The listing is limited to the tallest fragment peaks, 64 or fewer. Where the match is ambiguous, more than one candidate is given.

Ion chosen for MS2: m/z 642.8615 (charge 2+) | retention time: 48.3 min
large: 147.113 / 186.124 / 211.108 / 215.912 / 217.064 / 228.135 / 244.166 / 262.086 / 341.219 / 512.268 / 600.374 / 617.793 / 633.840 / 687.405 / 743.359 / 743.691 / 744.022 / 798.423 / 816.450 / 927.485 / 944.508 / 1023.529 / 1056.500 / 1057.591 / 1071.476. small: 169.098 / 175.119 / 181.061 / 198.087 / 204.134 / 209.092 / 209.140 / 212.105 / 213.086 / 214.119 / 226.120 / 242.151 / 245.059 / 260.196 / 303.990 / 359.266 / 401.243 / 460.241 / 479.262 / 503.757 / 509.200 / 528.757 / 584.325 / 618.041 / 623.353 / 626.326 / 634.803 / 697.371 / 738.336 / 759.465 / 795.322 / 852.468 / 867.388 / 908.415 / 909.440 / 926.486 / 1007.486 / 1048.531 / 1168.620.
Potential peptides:
#1 VQLQESGPSLVK	99%
Chemical formula: C56H97N15O19
Precursor error: -0.1 ppm
Neutral mass: 1283.708 Da
Order not fixed by the main ion series: V1-Q2, G7-S9, L10-V11
Fragment assignments: 147.113: y_1; 211.108: b_2-NH3; 228.135: b_2; 341.219: b_3; 359.266: y_3; 584.325: y_11-H2O^2; 600.374: y_6; 687.405: y_7; 816.450: y_8; 909.440: b_9-NH3; 927.485: y_9-NH3; 944.508: y_9; 1057.591: y_10; 1168.620: y_11-NH3

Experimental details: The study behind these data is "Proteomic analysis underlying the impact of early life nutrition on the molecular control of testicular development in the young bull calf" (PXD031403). The biological material was derived from Bos taurus. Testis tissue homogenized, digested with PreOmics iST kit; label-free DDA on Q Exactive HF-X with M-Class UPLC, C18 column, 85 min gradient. Recorded for this sample: material: testes parenchyma. Proteolytic enzyme: trypsin. MS/MS fragmentation: HCD.